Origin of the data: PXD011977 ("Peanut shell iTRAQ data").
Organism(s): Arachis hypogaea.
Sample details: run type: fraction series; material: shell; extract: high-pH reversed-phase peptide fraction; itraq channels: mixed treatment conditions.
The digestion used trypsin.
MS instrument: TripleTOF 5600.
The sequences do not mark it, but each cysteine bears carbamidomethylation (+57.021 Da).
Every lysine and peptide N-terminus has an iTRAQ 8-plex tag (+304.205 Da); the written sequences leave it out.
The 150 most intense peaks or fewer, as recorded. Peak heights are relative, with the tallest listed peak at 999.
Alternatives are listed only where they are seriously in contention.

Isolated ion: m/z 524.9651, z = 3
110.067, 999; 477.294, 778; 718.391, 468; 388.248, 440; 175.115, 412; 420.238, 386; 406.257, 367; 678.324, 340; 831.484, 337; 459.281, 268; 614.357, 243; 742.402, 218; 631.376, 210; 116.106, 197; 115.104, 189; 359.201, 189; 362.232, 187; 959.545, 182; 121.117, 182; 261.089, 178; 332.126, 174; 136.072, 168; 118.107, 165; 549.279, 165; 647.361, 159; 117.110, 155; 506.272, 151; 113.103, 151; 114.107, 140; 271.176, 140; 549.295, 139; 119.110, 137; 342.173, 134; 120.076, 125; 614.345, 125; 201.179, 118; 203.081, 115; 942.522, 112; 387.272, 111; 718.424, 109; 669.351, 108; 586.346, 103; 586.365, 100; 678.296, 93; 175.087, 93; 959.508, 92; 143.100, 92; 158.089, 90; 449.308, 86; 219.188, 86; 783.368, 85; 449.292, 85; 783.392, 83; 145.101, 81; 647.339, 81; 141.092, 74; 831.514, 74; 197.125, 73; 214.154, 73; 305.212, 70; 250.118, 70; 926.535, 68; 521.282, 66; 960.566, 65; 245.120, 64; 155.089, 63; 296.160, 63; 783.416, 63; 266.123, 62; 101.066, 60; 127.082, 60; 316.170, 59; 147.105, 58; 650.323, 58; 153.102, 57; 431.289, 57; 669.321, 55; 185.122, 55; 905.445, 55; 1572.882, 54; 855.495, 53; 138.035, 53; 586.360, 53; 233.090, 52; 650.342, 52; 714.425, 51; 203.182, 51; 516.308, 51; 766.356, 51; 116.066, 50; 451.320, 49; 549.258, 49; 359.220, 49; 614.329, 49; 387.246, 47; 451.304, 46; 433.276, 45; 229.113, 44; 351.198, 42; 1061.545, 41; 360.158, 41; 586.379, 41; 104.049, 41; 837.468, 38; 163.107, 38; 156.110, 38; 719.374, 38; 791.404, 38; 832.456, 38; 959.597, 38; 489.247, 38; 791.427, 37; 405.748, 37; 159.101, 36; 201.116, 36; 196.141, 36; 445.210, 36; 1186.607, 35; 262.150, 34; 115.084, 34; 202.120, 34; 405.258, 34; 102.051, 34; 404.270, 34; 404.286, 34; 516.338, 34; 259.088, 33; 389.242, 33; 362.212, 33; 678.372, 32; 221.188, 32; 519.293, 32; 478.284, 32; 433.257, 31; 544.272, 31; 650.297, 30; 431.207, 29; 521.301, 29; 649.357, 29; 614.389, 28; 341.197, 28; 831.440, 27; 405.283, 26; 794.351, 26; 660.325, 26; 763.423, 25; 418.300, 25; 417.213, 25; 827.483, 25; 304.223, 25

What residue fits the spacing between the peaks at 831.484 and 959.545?
The residue mass of glutamine (Q) is 128.059, which matches the gap of 128.061.

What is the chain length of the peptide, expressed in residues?
Number of residues: 11.

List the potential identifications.
1. TAHQLAMEVIR | 99%

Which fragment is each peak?
113.10 -> reporter ion, 114.11 -> reporter ion, 115.10 -> reporter ion, 116.11 -> reporter ion, 117.11 -> reporter ion, 118.11 -> reporter ion, 119.11 -> reporter ion, 121.12 -> reporter ion, 175.12 -> y1, 271.18 -> y2-NH3, 305.21 -> tag ion, 316.17 -> internal LAM, 332.13 -> internal AME, 360.16 -> internal MEV, 387.27 -> y3, 406.26 -> b1, 445.21 -> internal LAME, 449.31 -> a2, 459.28 -> b2-H2O, 477.29 -> b2, 516.31 -> y4, 519.29 -> p-NH3 3+, 586.36 -> a3, 614.36 -> b3, 647.36 -> y5, 718.39 -> y6, 742.40 -> b4, 831.48 -> y7, 855.50 -> b5, 926.54 -> b6, 942.52 -> y8-NH3, 959.55 -> y8, 1186.61 -> b8, 1572.88 -> p

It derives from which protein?
Sulfite reductase [ferredoxin], chloroplastic (Ahy_B03g067018, A0A445A5G2), residues 666 to 676.

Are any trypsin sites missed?
No missed cleavages.

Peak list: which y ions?
y1, y3, y4, y5, y6, y7 and y8.